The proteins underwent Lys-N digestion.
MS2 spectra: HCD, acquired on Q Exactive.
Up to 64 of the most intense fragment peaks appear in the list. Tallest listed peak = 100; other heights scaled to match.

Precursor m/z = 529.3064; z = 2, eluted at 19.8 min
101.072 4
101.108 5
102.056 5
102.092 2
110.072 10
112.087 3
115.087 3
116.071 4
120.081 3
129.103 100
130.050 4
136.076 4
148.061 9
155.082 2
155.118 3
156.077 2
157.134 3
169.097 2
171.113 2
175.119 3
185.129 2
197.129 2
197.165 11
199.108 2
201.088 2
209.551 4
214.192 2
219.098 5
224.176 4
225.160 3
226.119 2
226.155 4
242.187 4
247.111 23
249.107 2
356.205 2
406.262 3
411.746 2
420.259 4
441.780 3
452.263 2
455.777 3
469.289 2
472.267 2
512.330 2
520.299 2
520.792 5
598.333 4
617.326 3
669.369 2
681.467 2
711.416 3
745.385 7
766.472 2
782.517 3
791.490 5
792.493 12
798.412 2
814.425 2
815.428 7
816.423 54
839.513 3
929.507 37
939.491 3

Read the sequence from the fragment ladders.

Precursor m/z 529.3064 at 2+ works out to 1056.598 Da neutral mass.

y ions read from the C-terminal end; the starting point is water plus a proton (19.018):
y1 148.061: +129.043 = E
y2 219.098: +71.037 = A
y? 617.326: +398.228 = residues left unassigned
y? 745.385: +128.059 = Q
y? 816.423: +71.038 = A
y? 929.507: +113.084 = L/I
MH+ minus the last y ion: 128.10 = K

b ladder (N-terminus first), start = proton (1.007):
b2 242.187: +241.180 = a gap (could be K + L/I, in either order)
b? 839.513: +597.326 = residues left unassigned
Taking water and the last b ion from MH+ leaves 200.08 = a gap (could be A + E, in either order)

These steps get as far as KLAQ[398.228 Da]AE, leaving the gaps open. L is written for L/I.

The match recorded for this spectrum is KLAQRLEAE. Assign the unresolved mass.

398.228: RLE, 398.228 by calculation
Total: 1056.593 Da calculated, 1056.598 Da from the precursor.

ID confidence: 99%
Peaks accounted for: 148.061 y1; 219.098 y2; 617.326 y5; 745.385 y6; 816.423 y7; 929.507 y8; 242.187 b2; 839.513 b7; 420.259 b7++; 455.777 b8++; 130.050 y1-H2O; 201.088 y2-H2O; 798.412 y7-H2O; 224.176 b2-H2O; 225.160 b2-NH3; 411.746 b7-NH3++; 101.108 a1; 214.192 a2; 520.299 p-H2O++; 520.792 p-NH3++; 356.205 internal AQR; 469.289 internal LAQR; 101.072 Q immonium; 102.056 E immonium; 112.087 R-NH3 immonium